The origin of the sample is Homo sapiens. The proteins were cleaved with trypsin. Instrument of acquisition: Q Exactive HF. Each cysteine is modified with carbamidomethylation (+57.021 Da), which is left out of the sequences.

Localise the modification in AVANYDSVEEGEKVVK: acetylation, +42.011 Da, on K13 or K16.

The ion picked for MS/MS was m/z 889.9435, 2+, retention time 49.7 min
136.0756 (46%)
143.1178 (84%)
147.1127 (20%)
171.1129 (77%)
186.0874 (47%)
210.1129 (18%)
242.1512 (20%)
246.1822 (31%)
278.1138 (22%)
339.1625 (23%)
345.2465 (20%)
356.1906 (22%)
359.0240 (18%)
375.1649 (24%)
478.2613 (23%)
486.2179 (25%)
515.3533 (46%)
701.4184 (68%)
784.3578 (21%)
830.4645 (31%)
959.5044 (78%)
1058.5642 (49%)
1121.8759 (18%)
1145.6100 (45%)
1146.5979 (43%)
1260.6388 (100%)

The modification is placed on K13, which gives AVANYDSVEEGEK(+42.01)VVK. K13, not K16, is consistent with y1 at 147.1127, y2 at 246.1822 and y3 at 345.2465.

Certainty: near certain, 99%
Assignments: 136.0756 is immonium Y, 143.1178 is a2, 147.1127 is y1, 171.1129 is b2, 186.0874 is int. AN, 242.1512 is b3, 246.1822 is y2, 278.1138 is int. NY, 339.1625 is b4-NH3, 345.2465 is y3, 356.1906 is b4, 486.2179 is int. EGEK(+42.01), 515.3533 is y4, 701.4184 is y6, 830.4645 is y7, 959.5044 is y8, 1058.5642 is y9, 1145.6100 is y10, 1260.6388 is y11